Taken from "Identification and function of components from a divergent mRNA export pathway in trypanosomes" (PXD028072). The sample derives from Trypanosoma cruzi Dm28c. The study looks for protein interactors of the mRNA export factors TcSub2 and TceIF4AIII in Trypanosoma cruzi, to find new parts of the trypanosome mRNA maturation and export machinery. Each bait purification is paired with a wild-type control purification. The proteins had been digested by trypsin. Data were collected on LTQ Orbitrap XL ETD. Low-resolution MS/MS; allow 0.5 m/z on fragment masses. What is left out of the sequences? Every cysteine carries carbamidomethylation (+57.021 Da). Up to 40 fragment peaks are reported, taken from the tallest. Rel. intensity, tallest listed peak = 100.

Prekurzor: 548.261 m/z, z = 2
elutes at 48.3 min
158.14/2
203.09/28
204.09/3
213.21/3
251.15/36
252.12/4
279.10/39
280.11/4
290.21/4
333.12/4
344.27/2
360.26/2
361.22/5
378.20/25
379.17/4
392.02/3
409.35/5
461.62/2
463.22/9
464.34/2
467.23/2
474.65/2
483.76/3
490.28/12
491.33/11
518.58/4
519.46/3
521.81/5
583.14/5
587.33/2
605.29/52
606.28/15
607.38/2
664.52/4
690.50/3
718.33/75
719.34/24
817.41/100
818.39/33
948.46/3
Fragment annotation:
mz,ion
158.14,y1-NH3
251.15,a2
279.10,b2
290.21,y2
344.27,y3-NH3
360.26,b3-H2O
361.22,y3
378.20,b3
379.17,b3 13C
409.35,y7++
463.22,a4
474.65,y8++
490.28,y4
491.33,b4
587.33,y5-H2O
605.29,y5
718.33,y6
719.34,y6 13C
817.41,y7
818.39,y7 13C
948.46,y8
Possible sequences:
#1 FMVLDEADR [99%]
Modified residues: none
Elemental formula: C47H74N12O16S
Share of listed intensity explained: 82%
Bonds covered: 7 of 8
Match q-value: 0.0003
From protein: Probable eukaryotic initiation factor 4A (TCDM_00483, V5BS80)
Protein's organism: Trypanosoma cruzi
Precursor neutral mass: 1094.507 Da
Order not shown by the fragments: D8-R9